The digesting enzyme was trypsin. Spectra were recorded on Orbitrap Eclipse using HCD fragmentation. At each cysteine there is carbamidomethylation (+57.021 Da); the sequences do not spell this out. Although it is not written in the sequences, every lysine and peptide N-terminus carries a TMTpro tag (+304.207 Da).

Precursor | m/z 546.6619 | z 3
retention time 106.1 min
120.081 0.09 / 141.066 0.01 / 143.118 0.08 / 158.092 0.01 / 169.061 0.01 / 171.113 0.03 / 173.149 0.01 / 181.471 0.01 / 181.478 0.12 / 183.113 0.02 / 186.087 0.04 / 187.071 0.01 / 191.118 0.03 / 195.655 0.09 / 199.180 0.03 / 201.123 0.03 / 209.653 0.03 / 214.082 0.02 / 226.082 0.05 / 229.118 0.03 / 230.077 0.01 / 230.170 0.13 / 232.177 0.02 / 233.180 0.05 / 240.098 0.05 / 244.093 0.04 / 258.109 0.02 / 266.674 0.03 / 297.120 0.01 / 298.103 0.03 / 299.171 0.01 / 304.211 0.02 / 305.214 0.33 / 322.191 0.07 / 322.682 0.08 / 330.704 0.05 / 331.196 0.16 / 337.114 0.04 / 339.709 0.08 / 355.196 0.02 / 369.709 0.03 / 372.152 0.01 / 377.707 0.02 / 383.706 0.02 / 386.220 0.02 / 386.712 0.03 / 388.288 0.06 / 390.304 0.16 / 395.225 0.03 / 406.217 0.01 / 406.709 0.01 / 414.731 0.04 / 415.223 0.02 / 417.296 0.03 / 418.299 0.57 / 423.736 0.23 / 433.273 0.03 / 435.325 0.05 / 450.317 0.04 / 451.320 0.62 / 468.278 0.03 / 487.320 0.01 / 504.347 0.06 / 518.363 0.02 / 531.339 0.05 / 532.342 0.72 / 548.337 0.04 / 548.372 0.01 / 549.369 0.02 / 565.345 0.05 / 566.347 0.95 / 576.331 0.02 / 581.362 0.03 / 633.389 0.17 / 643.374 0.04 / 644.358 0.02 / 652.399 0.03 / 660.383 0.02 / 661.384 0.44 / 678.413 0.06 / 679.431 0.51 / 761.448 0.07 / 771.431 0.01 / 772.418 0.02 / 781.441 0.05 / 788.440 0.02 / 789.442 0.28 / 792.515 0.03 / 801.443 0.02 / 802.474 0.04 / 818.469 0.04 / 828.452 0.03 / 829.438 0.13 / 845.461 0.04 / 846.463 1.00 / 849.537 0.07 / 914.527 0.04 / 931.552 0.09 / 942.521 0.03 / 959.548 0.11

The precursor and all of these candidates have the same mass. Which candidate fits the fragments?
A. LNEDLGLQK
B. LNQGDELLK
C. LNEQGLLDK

(C)

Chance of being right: 99%
Assigned peaks: [(846.463, "b5"), (566.347, "y2"), (532.342, "b2"), (451.320, "y1"), (418.299, "b1"), (679.431, "y3"), (661.384, "b3"), (305.214, "whole tag"), (789.442, "b4"), (633.389, "a3"), (390.304, "a1"), (829.438, "b5-NH3"), (959.548, "b6"), (931.552, "a6"), (143.118, "internal GL-CO"), (761.448, "a4"), (849.537, "y5"), (504.347, "a2"), (240.098, "internal EQ-H2O"), (226.082, "internal NE-H2O"), (186.087, "internal QG"), (244.093, "internal NE"), (818.469, "a5"), (548.337, "y2-H2O"), (643.374, "b3-H2O"), (828.452, "b5-H2O"), (792.515, "y4"), (942.521, "b6-NH3"), (201.123, "internal LD-CO"), (171.113, "internal GL"), (229.118, "internal LD"), (258.109, "internal EQ"), (644.358, "b3-NH3"), (772.418, "b4-NH3"), (158.092, "internal QG-CO"), (372.152, "internal NEQ"), (771.431, "b4-H2O"), (299.171, "internal QGL")]